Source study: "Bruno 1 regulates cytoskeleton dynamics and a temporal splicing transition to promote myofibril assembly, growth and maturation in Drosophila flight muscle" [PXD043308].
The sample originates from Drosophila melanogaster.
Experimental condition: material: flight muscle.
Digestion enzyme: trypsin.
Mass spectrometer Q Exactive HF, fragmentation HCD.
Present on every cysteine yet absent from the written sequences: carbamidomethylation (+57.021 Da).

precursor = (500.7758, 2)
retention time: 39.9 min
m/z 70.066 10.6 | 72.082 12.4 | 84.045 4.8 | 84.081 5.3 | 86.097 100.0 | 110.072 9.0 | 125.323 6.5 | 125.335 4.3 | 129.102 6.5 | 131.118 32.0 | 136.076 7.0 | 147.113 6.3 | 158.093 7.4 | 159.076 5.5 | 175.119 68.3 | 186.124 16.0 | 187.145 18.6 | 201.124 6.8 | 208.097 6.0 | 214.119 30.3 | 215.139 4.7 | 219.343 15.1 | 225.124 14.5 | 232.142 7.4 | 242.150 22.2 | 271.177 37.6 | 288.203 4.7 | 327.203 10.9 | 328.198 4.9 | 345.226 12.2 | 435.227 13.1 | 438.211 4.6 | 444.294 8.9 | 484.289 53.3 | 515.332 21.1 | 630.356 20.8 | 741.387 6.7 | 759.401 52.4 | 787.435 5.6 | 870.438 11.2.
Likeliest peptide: LQEDAVLGR (99%)
Mods: none | Formula: C42H73N13O15 | Calculated mass: 999.5349 Da | Backbone bonds with an ion: 7 of 8 | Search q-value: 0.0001 | Protein match: SET and MYND domain containing, arthropod-specific, member 3, isoform C (SmydA-3, M9NCT1) | Protein positions: 6-14 | Species: Drosophila melanogaster
Interpreted peaks: 72.08 = imm(V); 84.05 = imm(E-H2O); 86.10 = imm(L/I); 158.09 = y1-NH3; 175.12 = y1; 225.12 = b2-NH3; 232.14 = y2; 242.15 = b2; 328.20 = y3-NH3; 345.23 = y3; 435.23 = y8-H2O^2; 444.29 = y4; 515.33 = y5; 630.36 = y6; 741.39 = y7-H2O; 759.40 = y7; 870.44 = y8-NH3